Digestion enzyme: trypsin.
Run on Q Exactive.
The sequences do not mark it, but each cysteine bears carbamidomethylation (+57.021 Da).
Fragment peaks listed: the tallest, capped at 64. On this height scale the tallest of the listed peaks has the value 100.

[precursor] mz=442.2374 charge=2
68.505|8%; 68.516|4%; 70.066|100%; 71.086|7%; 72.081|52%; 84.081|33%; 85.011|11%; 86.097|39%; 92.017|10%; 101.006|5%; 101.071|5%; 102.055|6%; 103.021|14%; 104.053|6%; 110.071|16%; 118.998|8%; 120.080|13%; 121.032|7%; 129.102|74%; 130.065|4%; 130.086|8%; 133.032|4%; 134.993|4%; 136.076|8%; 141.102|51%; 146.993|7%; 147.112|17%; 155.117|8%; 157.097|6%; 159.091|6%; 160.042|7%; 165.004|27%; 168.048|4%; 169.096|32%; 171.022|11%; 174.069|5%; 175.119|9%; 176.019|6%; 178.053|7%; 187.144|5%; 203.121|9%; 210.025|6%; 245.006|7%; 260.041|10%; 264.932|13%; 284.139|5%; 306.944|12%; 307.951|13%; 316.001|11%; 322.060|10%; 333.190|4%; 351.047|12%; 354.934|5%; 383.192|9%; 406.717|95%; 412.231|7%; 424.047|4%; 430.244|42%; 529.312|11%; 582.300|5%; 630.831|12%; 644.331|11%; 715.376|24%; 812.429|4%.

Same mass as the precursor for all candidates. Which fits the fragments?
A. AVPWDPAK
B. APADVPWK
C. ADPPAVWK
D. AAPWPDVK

B, APADVPWK.

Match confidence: 0.99
Assigned peaks:
| m/z | ion |
|---|---|
| 147.112 | y1+ |
| 333.190 | y2+ |
| 430.244 | y3+ |
| 529.312 | y4+ |
| 644.331 | y5+ |
| 715.376 | y6+ |
| 812.429 | y7+ |
| 406.717 | y7++ |
| 169.096 | b2+ |
| 129.102 | y1-H2O+ |
| 130.086 | y1-NH3+ |
| 412.231 | y3-H2O+ |
| 141.102 | a2+ |
| 284.139 | int(PW) |
| 383.192 | int(PADV) |
| 70.066 | immonium P |
| 72.081 | immonium V |
| 84.081 | immonium K-NH3 |
| 159.091 | immonium W |